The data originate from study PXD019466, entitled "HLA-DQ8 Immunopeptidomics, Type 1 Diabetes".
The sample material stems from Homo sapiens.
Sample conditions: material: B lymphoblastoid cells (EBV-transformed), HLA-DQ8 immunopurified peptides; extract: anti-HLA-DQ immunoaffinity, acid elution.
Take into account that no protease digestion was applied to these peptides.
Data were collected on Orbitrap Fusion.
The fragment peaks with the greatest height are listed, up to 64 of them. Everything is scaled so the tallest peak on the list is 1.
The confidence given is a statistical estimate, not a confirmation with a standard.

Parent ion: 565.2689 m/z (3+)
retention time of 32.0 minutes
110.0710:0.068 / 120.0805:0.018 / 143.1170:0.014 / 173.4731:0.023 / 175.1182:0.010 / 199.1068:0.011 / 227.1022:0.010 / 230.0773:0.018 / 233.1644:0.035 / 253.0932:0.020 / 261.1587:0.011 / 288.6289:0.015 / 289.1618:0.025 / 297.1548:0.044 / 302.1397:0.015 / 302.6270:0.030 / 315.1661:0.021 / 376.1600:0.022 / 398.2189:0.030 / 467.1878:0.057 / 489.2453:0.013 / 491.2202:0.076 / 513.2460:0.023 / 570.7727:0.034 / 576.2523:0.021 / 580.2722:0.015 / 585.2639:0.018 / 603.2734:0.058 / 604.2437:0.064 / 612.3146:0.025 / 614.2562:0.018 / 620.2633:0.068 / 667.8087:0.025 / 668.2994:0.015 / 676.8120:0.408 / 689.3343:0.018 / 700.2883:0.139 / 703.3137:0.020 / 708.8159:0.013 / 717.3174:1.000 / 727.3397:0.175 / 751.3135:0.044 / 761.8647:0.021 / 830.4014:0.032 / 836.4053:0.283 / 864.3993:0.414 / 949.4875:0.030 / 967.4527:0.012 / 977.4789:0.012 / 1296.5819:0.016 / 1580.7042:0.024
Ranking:
#1 IFHDVDHIPESDRN (99%)
Calculated monoisotopic mass: 1692.7856 Da
Share of listed intensity explained: 73%
Bond coverage: 11 of 13
Protein's organism: Homo sapiens
Precursor neutral mass: 1692.785 Da
Residues the ladder does not order: S11-D12, R13-N14
Ions assigned:
110.0710:0.068 (imm H) / 120.0805:0.018 (imm F) / 143.1170:0.014 (?) / 173.4731:0.023 (?) / 175.1182:0.010 (?) / 199.1068:0.011 (internal PE-CO) / 227.1022:0.010 (internal PE) / 230.0773:0.018 (?) / 233.1644:0.035 (a(2)) / 253.0932:0.020 (internal HD) / 261.1587:0.011 (b(2)) / 288.6289:0.015 (?) / 289.1618:0.025 (y(2)) / 297.1548:0.044 (?) / 302.1397:0.015 (?) / 302.6270:0.030 (?) / 315.1661:0.021 (?) / 376.1600:0.022 (?) / 398.2189:0.030 (b(3)) / 467.1878:0.057 (internal HDVD) / 489.2453:0.013 (b(8)²⁺) / 491.2202:0.076 (y(4)) / 513.2460:0.023 (b(4)) / 570.7727:0.034 (?) / 576.2523:0.021 (?) / 580.2722:0.015 (?) / 585.2639:0.018 (internal PESDR) / 603.2734:0.058 (?) / 604.2437:0.064 (?) / 612.3146:0.025 (b(5)) / 614.2562:0.018 (?) / 620.2633:0.068 (y(5)) / 667.8087:0.025 (?) / 668.2994:0.015 (?) / 676.8120:0.408 (?) / 689.3343:0.018 (?) / 700.2883:0.139 (y(6)-NH3) / 703.3137:0.020 (?) / 708.8159:0.013 (y(12)-NH3²⁺) / 717.3174:1.000 (y(6)) / 727.3397:0.175 (b(6)) / 751.3135:0.044 (?) / 761.8647:0.021 (?) / 830.4014:0.032 (y(7)) / 836.4053:0.283 (a(7)) / 864.3993:0.414 (b(7)) / 949.4875:0.030 (a(8)) / 967.4527:0.012 (y(8)) / 977.4789:0.012 (b(8)) / 1296.5819:0.016 (y(11)) / 1580.7042:0.024 (y(13))